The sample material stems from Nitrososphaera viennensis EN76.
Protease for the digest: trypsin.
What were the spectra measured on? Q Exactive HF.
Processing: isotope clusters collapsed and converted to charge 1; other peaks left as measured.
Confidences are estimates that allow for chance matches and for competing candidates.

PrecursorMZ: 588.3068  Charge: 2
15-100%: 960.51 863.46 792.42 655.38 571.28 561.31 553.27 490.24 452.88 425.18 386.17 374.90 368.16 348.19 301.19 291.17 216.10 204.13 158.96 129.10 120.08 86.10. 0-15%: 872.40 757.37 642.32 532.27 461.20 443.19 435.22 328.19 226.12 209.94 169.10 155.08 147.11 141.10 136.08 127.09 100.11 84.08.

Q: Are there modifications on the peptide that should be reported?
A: None to report.

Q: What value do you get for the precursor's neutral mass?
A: Neutral mass: 1174.599 Da; formula: (m/z − 1.00728) × 2.

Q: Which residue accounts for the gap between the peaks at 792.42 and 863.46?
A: Peak-to-peak difference 71.04; matches alanine (A), residue mass 71.04.

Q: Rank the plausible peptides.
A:
1. TNPAGFSVTPGK - 0.99

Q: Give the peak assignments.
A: 84.08 (imm. K-NH3), 120.08 (imm. F), 129.10 (y1-H2O), 147.11 (y1), 204.13 (y2), 216.10 (b2), 226.12 (PAG internal), 301.19 (y3), 792.42 (y8), 863.46 (y9), 960.51 (y10)